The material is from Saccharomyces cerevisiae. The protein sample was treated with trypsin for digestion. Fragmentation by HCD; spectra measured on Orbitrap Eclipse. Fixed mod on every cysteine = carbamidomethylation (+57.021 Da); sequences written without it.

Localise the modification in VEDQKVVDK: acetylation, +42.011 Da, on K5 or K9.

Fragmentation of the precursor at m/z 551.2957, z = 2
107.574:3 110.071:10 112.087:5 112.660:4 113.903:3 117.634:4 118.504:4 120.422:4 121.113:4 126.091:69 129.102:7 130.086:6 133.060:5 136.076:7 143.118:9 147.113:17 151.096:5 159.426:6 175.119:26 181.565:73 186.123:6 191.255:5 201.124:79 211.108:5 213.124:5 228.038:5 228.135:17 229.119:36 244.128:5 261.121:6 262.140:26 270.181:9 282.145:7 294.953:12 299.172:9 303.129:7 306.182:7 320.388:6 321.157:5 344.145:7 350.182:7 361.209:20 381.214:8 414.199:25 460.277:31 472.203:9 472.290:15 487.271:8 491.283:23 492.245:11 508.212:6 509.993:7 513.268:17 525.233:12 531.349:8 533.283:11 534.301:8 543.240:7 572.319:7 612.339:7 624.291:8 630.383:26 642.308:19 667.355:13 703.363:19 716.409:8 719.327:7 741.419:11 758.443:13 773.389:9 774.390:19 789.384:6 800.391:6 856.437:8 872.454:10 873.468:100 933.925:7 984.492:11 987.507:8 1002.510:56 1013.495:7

The modified residue is K5: VEDQK(ac)VVDK. Agreement with y2 at 262.140, y3 at 361.209 and y4 at 460.277 is found for K5 but not for K9.

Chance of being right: 0.99
Peak assignments: K(ac)-17 immonium at 126.091; y1-18 at 129.102; y1-17 at 130.086; K(ac) immonium at 143.118; y1 at 147.113; a2 at 201.124; b2-18 at 211.108; b2 at 229.119; y2-18 at 244.128; y2 at 262.140; internal K(ac)V at 270.181; internal QK(ac) at 299.172; b3 at 344.145; y3 at 361.209; internal DQK(ac) at 414.199; y4 at 460.277; b4 at 472.203; internal DQK(ac)V at 513.268; internal EDQK(ac) at 543.240; y5 at 630.383; b5 at 642.308; y6-17 at 741.419; y6 at 758.443; y7-17 at 856.437; y7 at 873.468; y8-18 at 984.492; y8 at 1002.510